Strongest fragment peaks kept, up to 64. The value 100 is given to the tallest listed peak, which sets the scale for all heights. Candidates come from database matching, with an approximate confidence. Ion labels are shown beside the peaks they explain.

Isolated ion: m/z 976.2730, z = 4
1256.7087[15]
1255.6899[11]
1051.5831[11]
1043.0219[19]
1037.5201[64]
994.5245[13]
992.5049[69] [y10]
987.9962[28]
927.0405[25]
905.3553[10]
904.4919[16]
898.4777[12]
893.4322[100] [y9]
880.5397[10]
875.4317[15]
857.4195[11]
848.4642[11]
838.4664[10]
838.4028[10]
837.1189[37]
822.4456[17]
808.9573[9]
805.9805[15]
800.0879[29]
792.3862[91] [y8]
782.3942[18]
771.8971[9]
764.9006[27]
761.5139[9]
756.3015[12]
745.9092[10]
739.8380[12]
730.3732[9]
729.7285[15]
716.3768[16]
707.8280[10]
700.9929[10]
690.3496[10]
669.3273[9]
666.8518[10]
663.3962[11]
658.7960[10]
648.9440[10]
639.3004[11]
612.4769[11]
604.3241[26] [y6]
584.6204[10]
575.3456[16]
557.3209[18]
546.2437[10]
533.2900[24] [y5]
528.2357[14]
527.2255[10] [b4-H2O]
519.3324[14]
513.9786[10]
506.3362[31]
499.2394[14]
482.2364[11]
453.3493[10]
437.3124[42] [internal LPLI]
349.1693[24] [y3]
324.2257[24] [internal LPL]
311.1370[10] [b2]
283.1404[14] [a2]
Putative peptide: YFSFPGELLM[+15.9949]RMLQMLVLPLIISSLVTGMAALDSK at M+1
P(correct): 0.45
Neutral mass: 3901.063 Da (M+1 peak)

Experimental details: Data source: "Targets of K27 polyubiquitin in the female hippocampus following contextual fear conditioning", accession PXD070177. The biological material was derived from Rattus norvegicus. Sample conditions: strain: Sprague-Dawley; material: dorsal hippocampus CA1; extract: K27 polyubiquitin immunoprecipitation; sex: female. Proteolytic enzyme: trypsin. Run on Bruker Daltonics timsTOF series.